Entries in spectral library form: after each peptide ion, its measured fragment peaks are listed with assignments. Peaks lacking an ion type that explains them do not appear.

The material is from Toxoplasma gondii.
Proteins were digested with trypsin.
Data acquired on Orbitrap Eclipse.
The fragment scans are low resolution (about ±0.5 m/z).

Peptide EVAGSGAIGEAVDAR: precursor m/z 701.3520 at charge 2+
175.1 = 39 y1
246.2 = 39 y2
717.5 = 100 y7
830.6 = 60 y8
901.6 = 37 y9
958.5 = 58 y10
1102.6 = 45 y12
1173.7 = 43 y13
Conf.: 99%

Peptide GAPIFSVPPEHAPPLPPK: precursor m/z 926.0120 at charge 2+
226.2 = 11 b3
244.2 = 8 y2
322.2 = 20 b4-NH3
341.2 = 33 y3
486.3 = 9 b5
555.3 = 9 b6-H2O
573.3 = 9 b6
590.6 = 25 y11^2+
648.5 = 31 y6
654.5 = 9 b7-H2O
719.5 = 9 y7
839.5 = 20 y8-NH3
840.5 = 10 y8-NH3 13C
862.2 = 10 y16^2+
1082.8 = 8 y10
1179.8 = 100 y11
1180.8 = 73 y11 13C
1365.9 = 8 y13
1513.0 = 12 y14
Conf.: 99%

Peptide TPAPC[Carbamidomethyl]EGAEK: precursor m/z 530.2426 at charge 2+
129.2 = 6 y1-H2O
147.1 = 8 y1
171.1 = 22 a2
181.2 = 3 b2-H2O
199.2 = 36 b2
252.1 = 9 b3-H2O
270.2 = 26 b3
347.3 = 3 y3
387.2 = 4 y4-NH3
395.9 = 61 y7^2+
404.3 = 7 y4
431.4 = 19 y8^2+
479.9 = 43 y9^2+
515.3 = 6 y5-H2O
533.3 = 6 y5
693.3 = 11 y6
694.4 = 4 y6 13C
772.4 = 3 y7-H2O
790.5 = 100 y7
791.5 = 41 y7 13C
843.6 = 6 y8-H2O
861.5 = 34 y8
862.5 = 16 y8 13C
958.6 = 5 y9
Conf.: 99%